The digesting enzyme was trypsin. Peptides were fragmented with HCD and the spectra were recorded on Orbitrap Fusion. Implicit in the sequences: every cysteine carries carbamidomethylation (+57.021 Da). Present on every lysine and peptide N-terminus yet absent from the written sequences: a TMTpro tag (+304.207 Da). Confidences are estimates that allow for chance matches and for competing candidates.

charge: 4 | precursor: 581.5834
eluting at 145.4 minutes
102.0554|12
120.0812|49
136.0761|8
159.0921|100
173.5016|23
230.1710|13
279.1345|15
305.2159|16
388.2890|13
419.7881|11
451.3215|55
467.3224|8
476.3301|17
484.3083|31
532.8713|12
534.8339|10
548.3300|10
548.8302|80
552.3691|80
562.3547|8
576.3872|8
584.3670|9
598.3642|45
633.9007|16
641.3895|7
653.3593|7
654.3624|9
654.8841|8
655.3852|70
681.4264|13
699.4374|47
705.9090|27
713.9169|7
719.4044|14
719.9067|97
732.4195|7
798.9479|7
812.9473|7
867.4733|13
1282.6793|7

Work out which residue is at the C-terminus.
The residue is lysine (K).

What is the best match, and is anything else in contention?
TKEEVNEWFTK
How sure: 0.99

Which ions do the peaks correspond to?
102.0554 is Imm-E, 120.0812 is Imm-F, 159.0921 is Imm-W, 305.2159 is tag ion, 419.7881 is b2++, 451.3215 is y1, 484.3083 is b3++, 548.8302 is b4++, 552.3691 is y2, 562.3547 is KE internal, 598.3642 is b5++, 655.3852 is b6++, 681.4264 is y3-H2O, 699.4374 is y3, 719.9067 is b7++, 812.9473 is b8++

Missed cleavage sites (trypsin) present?
The enzyme failed to cut after K2, giving a count of 1.